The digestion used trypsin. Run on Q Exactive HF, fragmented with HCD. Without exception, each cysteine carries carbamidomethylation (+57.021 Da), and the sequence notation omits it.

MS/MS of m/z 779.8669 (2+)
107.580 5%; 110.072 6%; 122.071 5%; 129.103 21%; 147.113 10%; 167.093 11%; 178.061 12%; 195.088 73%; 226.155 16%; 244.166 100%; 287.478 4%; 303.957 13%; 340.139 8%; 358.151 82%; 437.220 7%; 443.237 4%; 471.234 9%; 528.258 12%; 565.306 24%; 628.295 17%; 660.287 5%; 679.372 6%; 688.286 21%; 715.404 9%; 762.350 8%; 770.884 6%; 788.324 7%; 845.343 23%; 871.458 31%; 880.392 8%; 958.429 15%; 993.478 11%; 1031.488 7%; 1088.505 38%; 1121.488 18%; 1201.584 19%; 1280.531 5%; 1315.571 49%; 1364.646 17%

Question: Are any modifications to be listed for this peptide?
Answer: None.

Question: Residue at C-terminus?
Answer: Lysine, K.

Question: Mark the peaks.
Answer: 147.113 [y1], 244.166 [y2], 871.458 [y8], 1031.488 [y9], 1088.505 [y10], 1201.584 [y11], 1364.646 [y12], 195.088 [b2], 358.151 [b3], 471.234 [b4], 528.258 [b5], 688.286 [b6], 1315.571 [b12], 129.103 [y1-H2O], 226.155 [y2-H2O], 340.139 [b3-H2O], 167.093 [a2], 443.237 [a4], 628.295 [internal PSAKED], 110.072 [imm(H)]

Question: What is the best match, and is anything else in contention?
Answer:
1. GHYIGCPSAKEDPK - 99%

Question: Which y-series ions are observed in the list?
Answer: y1, y2, y8, y9, y10, y11 and y12.

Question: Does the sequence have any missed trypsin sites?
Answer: 1, namely after K10.